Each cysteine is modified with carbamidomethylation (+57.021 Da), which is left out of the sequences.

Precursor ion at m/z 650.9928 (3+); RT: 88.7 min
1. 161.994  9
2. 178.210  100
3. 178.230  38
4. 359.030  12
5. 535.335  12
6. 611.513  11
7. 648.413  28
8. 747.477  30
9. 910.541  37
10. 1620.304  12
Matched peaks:
y5 648.41
y6 +V 747.48
y7 +Y 910.54
Candidate: ENSK[GG]SSMYYVLQFLK
Confidence: 60%

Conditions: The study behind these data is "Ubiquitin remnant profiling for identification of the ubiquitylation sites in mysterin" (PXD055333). Origin (species): Homo sapiens. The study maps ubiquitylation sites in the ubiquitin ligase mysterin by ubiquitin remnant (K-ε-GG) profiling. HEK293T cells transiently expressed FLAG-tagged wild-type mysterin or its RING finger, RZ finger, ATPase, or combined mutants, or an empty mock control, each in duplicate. HEK293T lysates trypsin-digested; K-ε-GG ubiquitin remnant peptides enriched (PTMScan kit); EASY-nLC 1200 C18 120-min gradient; Orbitrap Fusion Lumos DDA, HCD 30%. Experimental condition: strain: HEK293T; material: cells; extract: K-ε-GG ubiquitin remnant peptide enrichment. Peptides were generated by digestion with trypsin. MS2 spectra: HCD, acquired on Orbitrap Fusion Lumos.